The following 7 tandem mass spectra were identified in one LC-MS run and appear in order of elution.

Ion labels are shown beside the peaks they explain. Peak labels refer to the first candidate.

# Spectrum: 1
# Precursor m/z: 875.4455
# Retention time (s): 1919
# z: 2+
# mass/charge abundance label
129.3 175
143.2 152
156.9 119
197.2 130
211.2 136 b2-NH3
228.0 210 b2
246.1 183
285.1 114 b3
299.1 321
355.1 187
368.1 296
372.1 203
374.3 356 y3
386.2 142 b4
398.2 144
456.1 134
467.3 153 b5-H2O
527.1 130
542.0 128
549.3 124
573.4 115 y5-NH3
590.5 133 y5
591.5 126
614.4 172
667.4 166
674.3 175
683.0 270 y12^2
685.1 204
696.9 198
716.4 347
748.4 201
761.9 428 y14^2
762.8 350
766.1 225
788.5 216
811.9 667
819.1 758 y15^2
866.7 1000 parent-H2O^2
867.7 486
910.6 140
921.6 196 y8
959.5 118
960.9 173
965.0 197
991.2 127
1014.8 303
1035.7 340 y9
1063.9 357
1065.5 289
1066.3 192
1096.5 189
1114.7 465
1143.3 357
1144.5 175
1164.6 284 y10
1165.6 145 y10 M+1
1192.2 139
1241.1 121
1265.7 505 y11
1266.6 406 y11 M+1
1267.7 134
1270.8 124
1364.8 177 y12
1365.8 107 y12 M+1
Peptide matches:
* INGTVTENMSLTDARK - 99%
Precursor error: +2.1 ppm | Intensity explained: 38%

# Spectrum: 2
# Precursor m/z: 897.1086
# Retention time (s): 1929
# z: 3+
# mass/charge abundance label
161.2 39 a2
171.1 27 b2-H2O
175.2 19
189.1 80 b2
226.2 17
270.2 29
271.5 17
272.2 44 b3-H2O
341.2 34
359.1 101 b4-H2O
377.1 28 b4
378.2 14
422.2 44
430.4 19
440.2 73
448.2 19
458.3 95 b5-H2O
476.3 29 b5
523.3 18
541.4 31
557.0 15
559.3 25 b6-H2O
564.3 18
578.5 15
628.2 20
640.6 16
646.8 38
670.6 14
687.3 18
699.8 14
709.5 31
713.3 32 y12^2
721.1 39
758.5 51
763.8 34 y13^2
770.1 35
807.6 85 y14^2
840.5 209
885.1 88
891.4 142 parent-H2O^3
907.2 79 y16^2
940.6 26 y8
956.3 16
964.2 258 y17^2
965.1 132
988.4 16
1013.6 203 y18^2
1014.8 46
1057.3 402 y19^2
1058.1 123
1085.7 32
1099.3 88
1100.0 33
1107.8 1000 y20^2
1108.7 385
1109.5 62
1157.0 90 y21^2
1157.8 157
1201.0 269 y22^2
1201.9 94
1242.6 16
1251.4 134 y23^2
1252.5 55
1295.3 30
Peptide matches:
* TSTSVTSVNQASTSRLEGLQSENHR - 99%
Precursor error: -0.9 ppm | Intensity explained: 59%

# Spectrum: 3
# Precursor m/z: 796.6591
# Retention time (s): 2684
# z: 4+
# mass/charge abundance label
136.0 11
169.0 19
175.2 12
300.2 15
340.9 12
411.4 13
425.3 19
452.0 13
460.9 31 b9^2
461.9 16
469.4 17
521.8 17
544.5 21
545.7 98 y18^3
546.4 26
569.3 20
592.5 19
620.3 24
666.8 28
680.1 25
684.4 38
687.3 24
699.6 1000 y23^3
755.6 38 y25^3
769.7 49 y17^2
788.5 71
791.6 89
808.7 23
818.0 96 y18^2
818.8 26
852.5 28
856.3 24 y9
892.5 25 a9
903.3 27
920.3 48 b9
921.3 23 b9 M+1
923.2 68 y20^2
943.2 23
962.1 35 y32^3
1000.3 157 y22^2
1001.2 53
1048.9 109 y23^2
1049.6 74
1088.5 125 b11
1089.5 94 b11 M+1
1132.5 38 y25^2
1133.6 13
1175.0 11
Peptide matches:
* HYPAPEGPAPAPPGPLPPAPNSGTGPSGVAGGRR - 90%
Precursor error: +2.0 ppm | Intensity explained: 71%

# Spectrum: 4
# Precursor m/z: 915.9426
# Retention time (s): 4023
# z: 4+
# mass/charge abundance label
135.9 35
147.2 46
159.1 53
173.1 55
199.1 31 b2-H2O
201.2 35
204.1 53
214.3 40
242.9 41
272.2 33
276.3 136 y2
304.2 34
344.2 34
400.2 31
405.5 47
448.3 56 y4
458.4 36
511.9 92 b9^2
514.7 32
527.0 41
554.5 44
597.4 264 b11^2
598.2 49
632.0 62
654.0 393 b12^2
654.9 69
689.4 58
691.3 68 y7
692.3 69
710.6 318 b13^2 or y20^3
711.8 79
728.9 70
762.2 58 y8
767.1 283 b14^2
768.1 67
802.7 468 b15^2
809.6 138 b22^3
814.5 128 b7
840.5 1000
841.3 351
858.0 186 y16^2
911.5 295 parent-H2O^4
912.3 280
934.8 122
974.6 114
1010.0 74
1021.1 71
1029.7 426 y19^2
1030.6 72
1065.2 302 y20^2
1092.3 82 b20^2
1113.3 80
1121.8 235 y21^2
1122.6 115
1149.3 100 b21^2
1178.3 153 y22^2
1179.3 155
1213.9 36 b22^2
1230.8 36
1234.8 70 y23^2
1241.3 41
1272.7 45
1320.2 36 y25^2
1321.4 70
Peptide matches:
* SEINRVDAHGNILLAPMDVHNEMNEVAGSVGDTR - 99%
Precursor error: -0.2 ppm | Intensity explained: 53%

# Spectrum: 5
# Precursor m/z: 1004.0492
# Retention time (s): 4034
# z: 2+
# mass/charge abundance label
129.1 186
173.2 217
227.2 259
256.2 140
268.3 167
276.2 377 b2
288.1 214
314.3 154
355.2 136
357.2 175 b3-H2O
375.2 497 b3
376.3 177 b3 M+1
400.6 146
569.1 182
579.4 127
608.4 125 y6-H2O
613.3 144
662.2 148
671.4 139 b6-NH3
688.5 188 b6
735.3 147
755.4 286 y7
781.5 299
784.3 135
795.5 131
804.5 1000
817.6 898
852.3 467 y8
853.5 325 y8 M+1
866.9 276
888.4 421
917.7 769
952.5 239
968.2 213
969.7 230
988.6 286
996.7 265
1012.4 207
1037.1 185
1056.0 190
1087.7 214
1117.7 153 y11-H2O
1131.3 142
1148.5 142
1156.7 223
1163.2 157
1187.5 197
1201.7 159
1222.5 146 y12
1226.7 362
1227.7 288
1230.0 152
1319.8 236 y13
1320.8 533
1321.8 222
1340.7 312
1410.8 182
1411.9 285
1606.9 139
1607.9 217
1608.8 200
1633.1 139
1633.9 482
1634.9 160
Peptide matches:
* FKVPSEPSALVPELSPGPR - 90%
Precursor error: +0.1 ppm | Intensity explained: 20%

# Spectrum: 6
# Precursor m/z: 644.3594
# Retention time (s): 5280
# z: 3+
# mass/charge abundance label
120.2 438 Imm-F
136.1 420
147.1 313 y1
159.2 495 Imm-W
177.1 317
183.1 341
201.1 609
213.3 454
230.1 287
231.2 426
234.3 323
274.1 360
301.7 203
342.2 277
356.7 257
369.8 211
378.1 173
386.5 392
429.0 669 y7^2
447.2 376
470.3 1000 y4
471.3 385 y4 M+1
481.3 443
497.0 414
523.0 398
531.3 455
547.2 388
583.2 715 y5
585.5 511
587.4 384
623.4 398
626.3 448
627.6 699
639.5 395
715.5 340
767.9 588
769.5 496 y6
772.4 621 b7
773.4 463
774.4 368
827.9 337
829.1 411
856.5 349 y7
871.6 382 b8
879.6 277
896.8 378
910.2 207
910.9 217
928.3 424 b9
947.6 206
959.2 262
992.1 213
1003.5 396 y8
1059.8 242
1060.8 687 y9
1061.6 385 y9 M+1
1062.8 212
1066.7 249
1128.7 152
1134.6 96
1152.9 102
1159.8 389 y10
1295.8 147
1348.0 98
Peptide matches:
* KDAVETQVGFSWLPLLK - 99%
Precursor error: -0.0 ppm | Intensity explained: 34%

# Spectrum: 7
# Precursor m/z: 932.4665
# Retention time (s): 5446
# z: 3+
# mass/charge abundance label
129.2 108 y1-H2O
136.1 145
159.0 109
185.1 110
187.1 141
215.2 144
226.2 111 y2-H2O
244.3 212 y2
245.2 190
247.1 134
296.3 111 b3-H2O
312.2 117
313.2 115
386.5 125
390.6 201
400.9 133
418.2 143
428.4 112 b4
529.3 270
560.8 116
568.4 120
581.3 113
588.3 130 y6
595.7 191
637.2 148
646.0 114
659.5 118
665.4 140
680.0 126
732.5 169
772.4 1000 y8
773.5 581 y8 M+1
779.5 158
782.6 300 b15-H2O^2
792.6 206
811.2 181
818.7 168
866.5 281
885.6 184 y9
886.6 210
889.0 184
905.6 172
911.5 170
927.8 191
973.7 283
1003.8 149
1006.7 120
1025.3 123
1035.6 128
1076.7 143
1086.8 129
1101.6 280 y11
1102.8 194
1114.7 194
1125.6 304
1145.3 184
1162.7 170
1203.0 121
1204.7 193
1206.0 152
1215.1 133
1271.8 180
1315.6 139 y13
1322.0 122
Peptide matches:
* LSLNFEDSTLSTATTLESIPSSAGEPK - 90%
Precursor error: +0.6 ppm | Intensity explained: 28%

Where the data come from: Taxonomy: Mus musculus. Sample details: strain: Swiss; material: brain synaptic membrane fraction; time: postnatal day 15; extract: immunoprecipitation, on-bead tryptic digest. The peptides come from proteins digested with trypsin. Fragment spectra were generated by HCD and measured on Orbitrap Fusion Lumos. Expect fragment mass errors of up to 0.5 m/z.